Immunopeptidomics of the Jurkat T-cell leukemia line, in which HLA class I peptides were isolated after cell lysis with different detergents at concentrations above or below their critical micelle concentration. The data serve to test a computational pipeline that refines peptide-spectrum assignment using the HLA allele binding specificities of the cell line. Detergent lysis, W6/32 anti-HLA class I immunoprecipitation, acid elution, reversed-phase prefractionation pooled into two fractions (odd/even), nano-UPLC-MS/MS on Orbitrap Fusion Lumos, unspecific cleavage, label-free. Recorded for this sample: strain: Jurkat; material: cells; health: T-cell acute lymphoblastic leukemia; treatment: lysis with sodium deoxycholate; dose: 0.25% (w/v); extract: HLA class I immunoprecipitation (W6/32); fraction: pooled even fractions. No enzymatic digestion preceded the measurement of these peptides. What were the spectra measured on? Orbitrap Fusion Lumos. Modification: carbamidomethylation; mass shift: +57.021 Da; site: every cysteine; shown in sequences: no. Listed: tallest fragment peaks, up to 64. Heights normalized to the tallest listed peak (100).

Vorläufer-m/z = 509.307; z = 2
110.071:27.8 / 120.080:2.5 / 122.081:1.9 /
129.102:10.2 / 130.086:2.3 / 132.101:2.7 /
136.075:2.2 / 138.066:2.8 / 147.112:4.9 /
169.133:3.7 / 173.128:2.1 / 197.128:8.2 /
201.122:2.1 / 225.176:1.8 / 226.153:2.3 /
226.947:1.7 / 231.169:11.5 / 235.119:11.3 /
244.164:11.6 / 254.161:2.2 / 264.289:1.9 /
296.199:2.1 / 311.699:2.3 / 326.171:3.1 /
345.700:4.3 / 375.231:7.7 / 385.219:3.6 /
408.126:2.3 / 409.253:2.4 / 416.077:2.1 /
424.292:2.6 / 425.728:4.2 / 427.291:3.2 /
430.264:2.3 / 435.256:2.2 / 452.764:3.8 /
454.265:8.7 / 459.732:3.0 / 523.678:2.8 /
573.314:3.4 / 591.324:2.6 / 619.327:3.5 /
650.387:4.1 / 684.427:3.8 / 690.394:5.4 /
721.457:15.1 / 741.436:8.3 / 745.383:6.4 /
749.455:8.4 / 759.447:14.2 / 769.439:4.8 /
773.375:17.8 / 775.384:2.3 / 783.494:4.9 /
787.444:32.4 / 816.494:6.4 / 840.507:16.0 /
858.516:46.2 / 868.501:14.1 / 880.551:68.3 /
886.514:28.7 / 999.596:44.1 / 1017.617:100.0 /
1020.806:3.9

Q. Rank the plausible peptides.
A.
1. HPVEKPVVL: 99%

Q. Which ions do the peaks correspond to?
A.
110.071  Imm-H
132.101  y1+
231.169  y2+
235.119  b2+
326.171  internal PVE
385.219  b7-H2O++
424.292  internal KPVV
427.291  y4+
454.265  internal PVEK
573.314  b5-H2O+
591.324  b5+
650.387  internal PVEKPV
684.427  y6+
759.447  a7+
769.439  b7-H2O+
783.494  y7+
787.444  b7+
858.516  a8+
868.501  b8-H2O+
880.551  y8+
886.514  b8+